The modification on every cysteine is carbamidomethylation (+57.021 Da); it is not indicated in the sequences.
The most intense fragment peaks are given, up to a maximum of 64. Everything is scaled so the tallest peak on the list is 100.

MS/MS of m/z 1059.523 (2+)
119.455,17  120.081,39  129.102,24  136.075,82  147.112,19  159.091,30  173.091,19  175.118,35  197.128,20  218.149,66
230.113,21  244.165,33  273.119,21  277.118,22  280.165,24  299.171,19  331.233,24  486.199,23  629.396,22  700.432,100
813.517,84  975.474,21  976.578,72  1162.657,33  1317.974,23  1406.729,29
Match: EFTGNYDEWYIAANLIAK [0.90]
Modifications: none; Formula: C99H140N22O30; Backbone bonds with an ion: 10 of 17; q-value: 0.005; Precursor neutral mass: 2117.031 Da; Residues the ladder does not order: E1-F2, T3-Y6, D7-E8, A13-L15
What each peak is: [(700.432, "y7"), (813.517, "y8"), (136.075, "imm. Y"), (976.578, "y9"), (218.149, "y2"), (120.081, "imm. F"), (1162.657, "y10"), (159.091, "imm. W"), (1406.729, "y12"), (129.102, "y1-H2O"), (331.233, "y3"), (277.118, "b2"), (629.396, "y6"), (273.119, "internal-TGN"), (147.112, "y1"), (299.171, "internal-ANL")]

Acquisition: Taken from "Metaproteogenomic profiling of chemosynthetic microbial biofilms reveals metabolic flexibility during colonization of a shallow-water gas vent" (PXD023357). The sample: organism: microbial mat metagenome (Epsilon- and Gammaproteobacteria); material: filamentous microbial biofilm; setting: shallow-water marine gas vent, about 3 m depth; extract: total protein, Laemmli buffer and urea, in-gel trypsin digest; method: label-free nanoLC-MS/MS, C18, Q Exactive HF, data-dependent acquisition. Protein digestion was performed with trypsin.